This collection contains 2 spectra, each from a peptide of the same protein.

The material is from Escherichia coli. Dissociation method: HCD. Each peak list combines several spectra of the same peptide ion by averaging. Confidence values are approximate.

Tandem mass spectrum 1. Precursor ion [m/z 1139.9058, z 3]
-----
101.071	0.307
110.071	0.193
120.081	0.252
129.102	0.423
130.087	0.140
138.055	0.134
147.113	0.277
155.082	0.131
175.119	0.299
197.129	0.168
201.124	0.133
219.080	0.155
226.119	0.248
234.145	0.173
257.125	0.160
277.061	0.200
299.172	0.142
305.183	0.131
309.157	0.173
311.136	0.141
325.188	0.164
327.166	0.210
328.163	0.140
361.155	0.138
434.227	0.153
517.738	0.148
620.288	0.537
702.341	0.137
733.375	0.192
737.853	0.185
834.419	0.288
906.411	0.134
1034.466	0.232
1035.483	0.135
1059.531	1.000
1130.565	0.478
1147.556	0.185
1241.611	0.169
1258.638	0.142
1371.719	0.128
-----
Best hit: AM(+15.99)KPDEFAQIQQAVITQMLQAPQTLGEEASK (confidence 99%)
Peak annotations: y10 (1059.531) | y6 (620.288) | y11 (1130.565) | y1-H2O (129.102) | imm Q (101.071) | y8 (834.419) | y1 (147.113) | imm F (120.081) | PQ internal (226.119) | b9 (1034.466) | PQT internal (327.166) | y7 (733.375) | b10 (1147.556) | b13++ (737.853) | PQT-H2O internal (309.157) | y2 (234.145) | y12-NH3 (1241.611) | QQ internal (257.125) | b2 (219.080) | y4 (434.227) | b9++ (517.738) | QAV internal (299.172) | y12 (1258.638) | y1-NH3 (130.087) | QQA internal (328.163) | TQM internal (361.155) | b12++ (702.341) | b9 isotope (1035.483) | b8 (906.411) | b2-CH4SO (155.082) | y3 (305.183) | y13 (1371.719)

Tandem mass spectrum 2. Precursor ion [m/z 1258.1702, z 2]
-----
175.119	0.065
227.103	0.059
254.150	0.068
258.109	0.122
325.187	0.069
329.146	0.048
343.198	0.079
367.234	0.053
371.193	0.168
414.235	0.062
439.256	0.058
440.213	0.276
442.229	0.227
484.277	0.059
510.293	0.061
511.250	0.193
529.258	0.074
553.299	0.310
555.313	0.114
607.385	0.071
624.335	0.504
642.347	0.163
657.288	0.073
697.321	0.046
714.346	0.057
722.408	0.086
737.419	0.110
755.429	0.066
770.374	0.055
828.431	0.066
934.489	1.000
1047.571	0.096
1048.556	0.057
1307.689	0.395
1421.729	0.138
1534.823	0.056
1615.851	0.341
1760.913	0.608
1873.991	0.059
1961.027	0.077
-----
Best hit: AADIALSLPELNPYIPDDFSLIK (confidence 99%)
Peak annotations: y8 (934.489) | y15 (1760.913) | b7-H2O (624.335) | y11 (1307.689) | b5 (442.229) | b4 (371.193) | b7 (642.347) | y12 (1421.729) | b3 (258.109) | b6 (555.313) | b8-H2O (737.419) | y9 (1047.571) | y6 (722.408) | a4 (343.198) | y17 (1961.027) | y5 (607.385) | LNP internal (325.187) | b8 (755.429) | a5 (414.235) | PE internal (227.103) | y16 (1873.991) | PELNPY internal (714.346) | y13 (1534.823)

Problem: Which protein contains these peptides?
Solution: Protease 3 (ptrA, P05458).

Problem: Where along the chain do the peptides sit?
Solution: AADIALSLPELNPYIPDDFSLIK (493-515), AMKPDEFAQIQQAVITQMLQAPQTLGEEASK (845-875).

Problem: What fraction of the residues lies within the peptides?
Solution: 54 of 962 residues covered (6%).